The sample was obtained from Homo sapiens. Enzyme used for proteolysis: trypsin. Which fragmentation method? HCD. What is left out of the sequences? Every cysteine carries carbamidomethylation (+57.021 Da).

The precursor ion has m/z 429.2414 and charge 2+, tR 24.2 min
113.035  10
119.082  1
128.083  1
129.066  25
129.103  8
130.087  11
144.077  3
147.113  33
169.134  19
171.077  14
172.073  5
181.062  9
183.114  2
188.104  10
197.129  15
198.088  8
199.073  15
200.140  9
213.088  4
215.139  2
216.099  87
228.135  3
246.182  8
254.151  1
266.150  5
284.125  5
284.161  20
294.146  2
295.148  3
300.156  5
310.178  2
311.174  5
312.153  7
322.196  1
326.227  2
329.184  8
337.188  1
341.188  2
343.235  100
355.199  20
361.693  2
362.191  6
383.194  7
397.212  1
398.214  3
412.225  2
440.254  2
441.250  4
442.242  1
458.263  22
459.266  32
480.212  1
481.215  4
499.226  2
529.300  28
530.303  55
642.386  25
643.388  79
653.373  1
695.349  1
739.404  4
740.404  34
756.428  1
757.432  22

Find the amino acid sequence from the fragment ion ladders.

The precursor has m/z 429.2414 and charge 2+, which gives a neutral mass of 856.468 Da.

From the C-terminus, the y series, with water plus one proton (19.018) as its origin:
y1 147.113: +128.095 = K
y2 246.182: +99.069 = V
y3 343.235: +97.053 = P
y4 458.263: +115.028 = D
y5 529.300: +71.037 = A
y6 642.386: +113.086 = L/I
y7 756.428: +114.042 = N
Mass difference, last y ion to MH+: 101.05 = T

Stepping through the b ions from the N-terminus, beginning from a proton (1.007):
b2 216.099: +215.092 = possibly N + T, or Q + S
b3 329.184: +113.085 = L/I

TNLADPVK, calculated mass 856.465 Da, is the peptide that was matched. The masses do not tell L from I, so that choice is not read from the ladders.

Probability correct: 99%
Fragment ions:
129.103 → y1-H2O+
130.087 → y1-NH3+
147.113 → y1+
169.134 → int. PV-CO
188.104 → a2+
197.129 → int. PV
198.088 → b2-H2O+
199.073 → b2-NH3+
200.140 → int. NL-CO
213.088 → int. DP
216.099 → b2+
228.135 → int. NL
246.182 → y2+
284.125 → int. ADP
300.156 → int. LAD
311.174 → b3-H2O+
312.153 → b3-NH3+
329.184 → b3+
343.235 → y3+
383.194 → b4-NH3+
397.212 → int. LADP
440.254 → y4-H2O+
458.263 → y4+
529.300 → y5+
642.386 → y6+
739.404 → y7-NH3+
756.428 → y7+